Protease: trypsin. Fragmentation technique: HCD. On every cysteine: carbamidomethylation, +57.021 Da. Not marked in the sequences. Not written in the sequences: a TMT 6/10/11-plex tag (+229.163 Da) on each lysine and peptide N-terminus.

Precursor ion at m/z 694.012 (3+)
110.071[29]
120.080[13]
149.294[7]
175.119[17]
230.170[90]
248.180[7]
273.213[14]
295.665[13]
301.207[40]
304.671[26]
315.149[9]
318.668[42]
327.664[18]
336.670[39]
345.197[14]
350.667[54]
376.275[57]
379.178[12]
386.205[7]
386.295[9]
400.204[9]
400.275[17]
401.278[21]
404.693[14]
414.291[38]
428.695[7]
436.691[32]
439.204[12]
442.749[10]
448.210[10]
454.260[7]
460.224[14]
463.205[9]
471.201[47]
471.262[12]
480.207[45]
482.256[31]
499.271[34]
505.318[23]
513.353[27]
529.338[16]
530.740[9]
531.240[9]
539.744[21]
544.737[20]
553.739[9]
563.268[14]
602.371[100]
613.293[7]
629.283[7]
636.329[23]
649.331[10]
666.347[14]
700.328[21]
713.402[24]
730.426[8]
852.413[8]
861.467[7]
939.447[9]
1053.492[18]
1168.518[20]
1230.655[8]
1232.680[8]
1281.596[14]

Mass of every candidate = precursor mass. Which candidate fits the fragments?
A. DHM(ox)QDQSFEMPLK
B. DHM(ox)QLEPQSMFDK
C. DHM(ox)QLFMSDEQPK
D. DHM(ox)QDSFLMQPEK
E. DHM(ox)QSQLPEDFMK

The answer is D.

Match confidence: 99%
Interpreted peaks:
y1	376.275
y2	505.318
y3	602.371
y4	730.426
y5	861.467
b1	345.197
b2	482.256
b3 2+	315.149
b4 2+	379.178
b5 2+	436.691
b6 2+	480.207
b7 2+	553.739
y4-NH3	713.402
b6-H2O 2+	471.201
b7-H2O 2+	544.737
a2	454.260
imm. H	110.071
imm. F	120.080
intact tag	230.170